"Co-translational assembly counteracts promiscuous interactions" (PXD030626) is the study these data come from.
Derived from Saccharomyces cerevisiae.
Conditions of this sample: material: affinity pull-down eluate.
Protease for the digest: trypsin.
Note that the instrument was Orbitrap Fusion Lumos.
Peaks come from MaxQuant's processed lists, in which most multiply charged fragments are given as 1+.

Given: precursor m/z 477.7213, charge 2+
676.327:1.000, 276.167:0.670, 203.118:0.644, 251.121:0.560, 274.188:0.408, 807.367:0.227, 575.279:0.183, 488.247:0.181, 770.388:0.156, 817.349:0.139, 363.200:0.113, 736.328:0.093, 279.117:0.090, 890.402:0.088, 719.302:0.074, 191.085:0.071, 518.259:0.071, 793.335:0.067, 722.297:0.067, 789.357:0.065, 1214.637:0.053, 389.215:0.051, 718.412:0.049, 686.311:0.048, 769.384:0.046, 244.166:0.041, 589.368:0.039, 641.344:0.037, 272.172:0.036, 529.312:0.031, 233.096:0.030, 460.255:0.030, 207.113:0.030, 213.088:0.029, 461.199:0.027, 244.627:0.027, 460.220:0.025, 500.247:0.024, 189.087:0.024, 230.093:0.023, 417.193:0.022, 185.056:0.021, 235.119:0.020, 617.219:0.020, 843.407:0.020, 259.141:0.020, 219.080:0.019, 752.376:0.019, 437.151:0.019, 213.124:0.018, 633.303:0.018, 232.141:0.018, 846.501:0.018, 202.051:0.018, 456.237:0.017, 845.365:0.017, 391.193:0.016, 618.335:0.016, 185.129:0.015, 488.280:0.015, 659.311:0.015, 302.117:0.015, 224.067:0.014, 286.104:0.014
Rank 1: FMTSPDTR
Confidence in the match: 0.99
Modified residues: none | Formula: C40H63N11O14S | Mass error: +0.4 ppm | Bond coverage: 6 of 7 | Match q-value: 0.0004 | Observed mass: 953.428 Da | Residues whose order the peaks leave open: T7-R8
Fragment ions: 189.087 (internal TS), 213.088 (internal PD), 233.096 (internal MT), 244.627 (y4++), 251.121 (a2), 259.141 (y2-NH3), 276.167 (y2), 279.117 (b2), 391.193 (y3), 488.247 (y4), 575.279 (y5), 676.327 (y6), 789.357 (y7-H2O), 807.367 (y7)